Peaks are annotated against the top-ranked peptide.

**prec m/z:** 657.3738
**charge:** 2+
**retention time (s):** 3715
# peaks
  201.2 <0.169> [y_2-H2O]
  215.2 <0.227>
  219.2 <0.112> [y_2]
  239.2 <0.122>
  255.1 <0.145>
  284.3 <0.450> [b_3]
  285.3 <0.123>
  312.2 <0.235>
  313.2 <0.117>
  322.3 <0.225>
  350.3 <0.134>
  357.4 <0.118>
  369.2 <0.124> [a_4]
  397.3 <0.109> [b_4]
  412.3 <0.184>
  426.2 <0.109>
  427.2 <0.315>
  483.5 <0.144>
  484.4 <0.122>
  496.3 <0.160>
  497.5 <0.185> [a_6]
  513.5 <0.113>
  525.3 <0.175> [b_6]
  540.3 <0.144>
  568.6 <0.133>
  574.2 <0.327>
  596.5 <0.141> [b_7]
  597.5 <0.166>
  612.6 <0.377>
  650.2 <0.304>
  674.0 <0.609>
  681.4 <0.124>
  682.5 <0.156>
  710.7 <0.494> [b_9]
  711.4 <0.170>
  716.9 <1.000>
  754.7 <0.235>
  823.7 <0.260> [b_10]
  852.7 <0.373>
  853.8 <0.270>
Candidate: VAILGAAGGIGQSLS
Assignment confidence: 0.99
Competing matches: none in contention
Modifications: none
Molecular formula: C57H100N16O19
Theoretical neutral mass: 1312.7351 Da
Share of listed intensity explained: 24%
Measured neutral mass: 1312.733 Da
Order taken from the database: V1-I3, G5-A6, G11-S13, L14-S15

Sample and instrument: The sample originates from Arabidopsis thaliana. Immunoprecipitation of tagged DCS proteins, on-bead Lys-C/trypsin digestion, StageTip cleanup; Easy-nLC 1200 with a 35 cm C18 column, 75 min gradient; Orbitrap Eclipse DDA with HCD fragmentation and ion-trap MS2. Experimental condition: genotype: DCS4 overexpression (Flag tag); treatment: immunoprecipitation bait DCS4 (Flag tag). Cleavage enzyme: trypsin. Note that fragmentation was by HCD. Expect fragment mass errors of up to 0.5 m/z.